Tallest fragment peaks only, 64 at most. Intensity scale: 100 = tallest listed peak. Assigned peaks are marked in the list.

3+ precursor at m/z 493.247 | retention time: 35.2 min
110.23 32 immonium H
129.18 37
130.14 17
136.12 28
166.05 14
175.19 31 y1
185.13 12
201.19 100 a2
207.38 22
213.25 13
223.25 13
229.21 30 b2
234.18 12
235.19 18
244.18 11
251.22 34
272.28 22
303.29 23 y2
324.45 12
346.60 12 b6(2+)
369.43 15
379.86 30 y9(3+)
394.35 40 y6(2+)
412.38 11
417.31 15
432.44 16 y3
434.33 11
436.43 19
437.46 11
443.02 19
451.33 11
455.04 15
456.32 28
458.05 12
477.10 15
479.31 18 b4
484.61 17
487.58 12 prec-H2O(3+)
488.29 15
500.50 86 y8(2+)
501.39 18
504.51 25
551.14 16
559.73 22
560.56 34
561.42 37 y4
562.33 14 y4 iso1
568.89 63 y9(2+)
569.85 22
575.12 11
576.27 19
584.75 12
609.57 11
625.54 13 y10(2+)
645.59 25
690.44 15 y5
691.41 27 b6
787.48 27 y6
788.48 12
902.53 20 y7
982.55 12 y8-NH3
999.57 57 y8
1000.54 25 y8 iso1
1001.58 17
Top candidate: DLLHPS[Formyl]PEEEKR
Certainty: strong
Mods: formylation on S6
Molecular formula: C63H100N18O23
Calculated mass: 1476.7209 Da
Share of listed intensity explained: 50%
Bonds covered: 10 of 11
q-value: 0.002
From protein: Small ribosomal subunit protein eS27 (RPS27, P42677)
Protein positions: 6-17
Protein's organism: Homo sapiens
Residues whose order the peaks leave open: D1-L2

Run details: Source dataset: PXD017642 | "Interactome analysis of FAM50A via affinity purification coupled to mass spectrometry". Sample from Homo sapiens. The sample: strain: HEK-293T/17; material: cells, whole-cell extract; extract: streptavidin affinity purification, on-bead tryptic digest. Proteolysis was carried out with trypsin. MS/MS on Orbitrap Fusion, fragmentation by HCD. Expect fragment mass errors of up to 0.5 m/z.